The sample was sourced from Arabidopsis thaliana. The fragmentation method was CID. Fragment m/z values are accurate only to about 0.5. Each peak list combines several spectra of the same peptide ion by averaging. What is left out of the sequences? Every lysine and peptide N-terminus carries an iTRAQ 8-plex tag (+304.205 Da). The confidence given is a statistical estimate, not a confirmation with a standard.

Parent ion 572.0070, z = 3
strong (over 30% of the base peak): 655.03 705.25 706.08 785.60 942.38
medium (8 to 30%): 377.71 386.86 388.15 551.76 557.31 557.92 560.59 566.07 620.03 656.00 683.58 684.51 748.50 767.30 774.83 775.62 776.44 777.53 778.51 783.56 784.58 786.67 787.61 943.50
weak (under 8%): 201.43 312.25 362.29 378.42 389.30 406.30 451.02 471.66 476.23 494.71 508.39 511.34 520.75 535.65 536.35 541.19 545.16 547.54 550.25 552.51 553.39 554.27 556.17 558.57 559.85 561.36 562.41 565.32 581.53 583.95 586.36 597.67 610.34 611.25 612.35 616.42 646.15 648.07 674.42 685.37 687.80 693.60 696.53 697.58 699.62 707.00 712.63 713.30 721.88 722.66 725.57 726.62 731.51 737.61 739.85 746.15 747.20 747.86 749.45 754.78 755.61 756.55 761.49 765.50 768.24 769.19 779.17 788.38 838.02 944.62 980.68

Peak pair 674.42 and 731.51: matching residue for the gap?
The interval measures 57.09 and matches glycine (G), residue mass 57.02.

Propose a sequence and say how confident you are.
TPLRPGGGVVFGPR - 99%

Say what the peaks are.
[(386.86, "b4^2"), (406.30, "b1"), (476.23, "y4"), (557.31, "y5-H2O"), (566.07, "precursor-H2O^3"), (616.42, "b3"), (620.03, "b10^2"), (655.03, "y13^2"), (674.42, "y6"), (731.51, "y7"), (942.38, "y10"), (943.50, "y10 M+1")]

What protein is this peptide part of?
Large ribosomal subunit protein uL4c (RPL4, O50061), residues 130 to 143.